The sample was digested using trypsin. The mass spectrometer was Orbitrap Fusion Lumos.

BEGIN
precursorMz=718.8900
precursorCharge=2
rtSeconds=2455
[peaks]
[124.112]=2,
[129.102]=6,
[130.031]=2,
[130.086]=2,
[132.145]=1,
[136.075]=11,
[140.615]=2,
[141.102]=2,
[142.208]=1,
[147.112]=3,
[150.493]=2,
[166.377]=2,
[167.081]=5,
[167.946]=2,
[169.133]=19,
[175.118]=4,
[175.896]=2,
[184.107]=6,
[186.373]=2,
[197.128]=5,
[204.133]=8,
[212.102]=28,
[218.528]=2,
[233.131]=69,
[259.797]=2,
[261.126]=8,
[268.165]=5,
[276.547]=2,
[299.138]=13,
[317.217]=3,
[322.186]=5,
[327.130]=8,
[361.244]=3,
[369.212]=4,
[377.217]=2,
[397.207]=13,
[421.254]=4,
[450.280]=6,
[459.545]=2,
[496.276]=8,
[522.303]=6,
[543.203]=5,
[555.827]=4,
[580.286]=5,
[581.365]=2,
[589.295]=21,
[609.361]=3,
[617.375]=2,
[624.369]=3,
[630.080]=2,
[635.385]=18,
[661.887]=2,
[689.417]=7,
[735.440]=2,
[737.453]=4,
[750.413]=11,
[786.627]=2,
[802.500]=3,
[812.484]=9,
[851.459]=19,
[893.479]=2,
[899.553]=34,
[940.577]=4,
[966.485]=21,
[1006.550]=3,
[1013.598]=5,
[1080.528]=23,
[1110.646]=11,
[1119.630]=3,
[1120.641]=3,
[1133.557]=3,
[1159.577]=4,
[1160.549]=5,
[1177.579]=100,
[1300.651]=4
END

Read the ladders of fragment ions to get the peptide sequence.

Precursor m/z = 718.8900, charge = 2+, neutral mass = 1435.765 Da.

For the y series, read from the C-terminus and start from water plus a proton (19.018):
y1 147.112: +128.094 = K
y3 361.244: +214.132 = a gap, perhaps L/I + T
y? 689.417: +328.173 = a stretch that the mass alone does not identify
y? 802.500: +113.083 = L/I
y? 899.553: +97.053 = P
y? 1013.598: +114.045 = N
y? 1110.646: +97.048 = P
Interval from the last y ion to the full peptide (MH+): 326.13 = possibly Y + Y

b series (read from the N-terminus; start 1.007, a proton):
b2 327.130: +326.123 = possibly Y + Y
b? 1177.579: +850.449 = a stretch that the mass alone does not identify
Last b ion to whole peptide (MH+, less water): 241.18 = a gap, perhaps K + L/I

Joining the ladders at b 1177.579 and y 361.244: 101.04 = T
Joining the ladders at b 1177.579 and y 147.112: 113.09 = L/I

Partial sequence: {326.123}PNPL{328.173}TLK. L stands for leucine or isoleucine, which have the same mass.

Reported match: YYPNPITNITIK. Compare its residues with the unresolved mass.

The gap of 326.123 is YY, calculated 326.127.
The gap of 328.173 is TNI, calculated 328.175.
Calculated mass 1435.771 Da; observed 1435.765 Da.

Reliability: confident
Matched peaks: y1-H2O 129.102 | y1-NH3 130.086 | immonium Y 136.075 | y1 147.112 | a2 299.138 | b2 327.130 | y3 361.244 | y8++ 450.280 | y10++ 555.827 | y6 689.417 | y7 802.500 | y8 899.553 | y9 1013.598 | y10 1110.646 | b10-H2O 1159.577 | b10-NH3 1160.549 | b10 1177.579
Probable second peptide in the scan: M[+15.9949]LPNDTDLTVFR, charge 2, m/z 719.35; its peaks: y1 175.118 | b2 261.126 | y2 322.186 | y3 421.254 | y4 522.303 | y5 635.385 | y6 750.413 | y7 851.459 | y8 966.485 | y9 1080.528